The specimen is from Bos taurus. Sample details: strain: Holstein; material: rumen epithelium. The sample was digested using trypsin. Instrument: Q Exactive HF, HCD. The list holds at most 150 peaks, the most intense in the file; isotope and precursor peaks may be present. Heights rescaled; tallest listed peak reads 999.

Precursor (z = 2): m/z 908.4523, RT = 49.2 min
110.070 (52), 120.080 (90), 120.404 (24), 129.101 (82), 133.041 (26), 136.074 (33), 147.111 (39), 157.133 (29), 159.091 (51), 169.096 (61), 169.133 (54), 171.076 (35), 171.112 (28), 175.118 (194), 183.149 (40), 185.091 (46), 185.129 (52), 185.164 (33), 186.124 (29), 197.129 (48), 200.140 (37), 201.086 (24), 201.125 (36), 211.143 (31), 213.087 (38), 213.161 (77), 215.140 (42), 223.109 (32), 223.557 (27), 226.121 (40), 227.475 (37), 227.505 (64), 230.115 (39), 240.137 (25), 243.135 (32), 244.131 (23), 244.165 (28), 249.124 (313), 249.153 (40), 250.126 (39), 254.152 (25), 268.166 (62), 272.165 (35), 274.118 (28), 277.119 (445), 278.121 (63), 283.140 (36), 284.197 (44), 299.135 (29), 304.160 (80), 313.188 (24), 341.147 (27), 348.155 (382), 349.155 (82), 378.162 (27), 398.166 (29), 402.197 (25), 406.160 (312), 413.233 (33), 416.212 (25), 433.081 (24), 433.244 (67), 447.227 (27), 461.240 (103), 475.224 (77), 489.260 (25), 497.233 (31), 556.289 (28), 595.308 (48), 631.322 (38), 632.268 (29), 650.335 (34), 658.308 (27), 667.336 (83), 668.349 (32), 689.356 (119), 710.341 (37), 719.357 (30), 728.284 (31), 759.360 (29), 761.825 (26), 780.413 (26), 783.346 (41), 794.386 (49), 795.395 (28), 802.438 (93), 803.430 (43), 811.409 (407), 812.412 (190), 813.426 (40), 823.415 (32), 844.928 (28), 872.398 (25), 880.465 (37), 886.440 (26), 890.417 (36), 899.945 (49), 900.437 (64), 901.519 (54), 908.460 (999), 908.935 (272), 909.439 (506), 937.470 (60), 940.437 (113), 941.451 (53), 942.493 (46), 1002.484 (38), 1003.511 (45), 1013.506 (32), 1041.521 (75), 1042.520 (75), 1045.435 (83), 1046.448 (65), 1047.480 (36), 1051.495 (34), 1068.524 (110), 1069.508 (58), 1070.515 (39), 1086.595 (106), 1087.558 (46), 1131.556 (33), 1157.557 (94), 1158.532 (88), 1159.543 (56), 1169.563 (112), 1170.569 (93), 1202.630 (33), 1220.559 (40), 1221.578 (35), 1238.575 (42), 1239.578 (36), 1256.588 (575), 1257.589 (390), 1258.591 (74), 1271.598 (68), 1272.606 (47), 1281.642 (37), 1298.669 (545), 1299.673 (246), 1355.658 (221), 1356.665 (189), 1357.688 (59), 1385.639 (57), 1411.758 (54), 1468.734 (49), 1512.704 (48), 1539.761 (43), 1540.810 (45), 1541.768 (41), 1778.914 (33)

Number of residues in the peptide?
Its length is 16 residues.

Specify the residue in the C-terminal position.
Arginine [R].

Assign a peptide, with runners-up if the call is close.
FEALVSTQEPGTFSFR [0.99]

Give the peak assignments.
120.080 immonium F
157.133 internal-AL-CO
175.118 y1
185.129 internal-AL
185.164 internal-LV-CO
201.086 internal-EA
213.161 internal-LV
230.115 internal-TQ
249.124 a2
250.126 a2+i
277.119 b2
278.121 b2+i
284.197 internal-ALV
348.155 b3
349.155 b3+i
416.212 internal-VSTQ
433.244 a4
461.240 b4
556.289 y4
794.386 y7-NH3
795.395 y7-NH3+i
811.409 y7
812.412 y7+i
899.945 p-NH3^2
940.437 y8
1051.495 y9-NH3
1068.524 y9
1169.563 y10
1170.569 y10+i
1238.575 y11-H2O
1239.578 y11-H2O+i
1256.588 y11
1257.589 y11+i
1258.591 y11+2i
1355.658 y12
1356.665 y12+i
1468.734 y13
1539.761 y14

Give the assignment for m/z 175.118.
m/z: 175.118 | Ion: y1 | Description: the last residue (R), charge 1+

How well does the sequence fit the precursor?
With a calculated m/z of 908.4492, the error comes to +3.4 ppm.